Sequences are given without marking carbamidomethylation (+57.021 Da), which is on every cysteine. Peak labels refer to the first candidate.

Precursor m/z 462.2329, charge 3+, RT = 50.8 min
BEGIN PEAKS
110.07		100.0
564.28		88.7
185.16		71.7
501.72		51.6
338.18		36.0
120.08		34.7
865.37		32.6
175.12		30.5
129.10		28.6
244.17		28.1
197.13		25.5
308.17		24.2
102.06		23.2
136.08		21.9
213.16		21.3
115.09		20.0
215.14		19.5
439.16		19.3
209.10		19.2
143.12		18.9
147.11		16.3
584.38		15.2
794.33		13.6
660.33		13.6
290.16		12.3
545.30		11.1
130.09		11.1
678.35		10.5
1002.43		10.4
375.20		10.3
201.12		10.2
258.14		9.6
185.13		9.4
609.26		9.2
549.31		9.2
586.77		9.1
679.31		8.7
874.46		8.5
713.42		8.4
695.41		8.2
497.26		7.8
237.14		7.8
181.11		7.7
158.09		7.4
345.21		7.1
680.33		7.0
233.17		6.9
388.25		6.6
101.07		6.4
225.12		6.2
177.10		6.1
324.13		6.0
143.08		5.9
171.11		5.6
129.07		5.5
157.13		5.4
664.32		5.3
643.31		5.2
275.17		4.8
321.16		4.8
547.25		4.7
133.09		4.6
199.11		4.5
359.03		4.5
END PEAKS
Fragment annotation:
102.06 → immonium E
110.07 → immonium H
136.08 → immonium Y
143.12 → int AV-CO
157.13 → int IA-CO
158.09 → y1-NH3
171.11 → int AV
175.12 → y1
181.11 → int HA-CO
185.13 → int IA
185.16 → a2
209.10 → int HA
213.16 → b2
237.14 → int VH
308.17 → int AVH
321.16 → y2-NH3
324.13 → int HAD
338.18 → y2
439.16 → int HADD
501.72 → y8^2+
547.25 → y4-NH3
564.28 → y4
586.77 → y10^2+
643.31 → y11^2+
679.31 → y5
794.33 → y6
865.37 → y7
1002.43 → y8
Sequence: VIAVHADDPEYR
Estimated confidence: almost certain
Modified residues: none
Formula: C61H93N17O20
Precursor error: -1.0 ppm
Intensity explained: 62%
From protein: inorganic diphosphatase (D9Q98_010018, A0A9D4TFU7)
Protein's organism: Chlorella vulgaris
Neutral mass: 1383.677 Da
Residues whose order the peaks leave open: A3-V4, P9-E10
Further peaks fit a co-eluting peptide: AATEHTIDGLAER [z=3] - b2 143.08, y3 375.20, y5 545.30, y6 660.33, y8 874.46

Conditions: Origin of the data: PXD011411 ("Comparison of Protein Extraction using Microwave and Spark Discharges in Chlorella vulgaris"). organism=Chlorella vulgaris. Experimental condition: material: whole cells; treatment: spark discharge; extract: pellet; time: directly processed. Protease for the digest: trypsin. Setup: Q Exactive, HCD.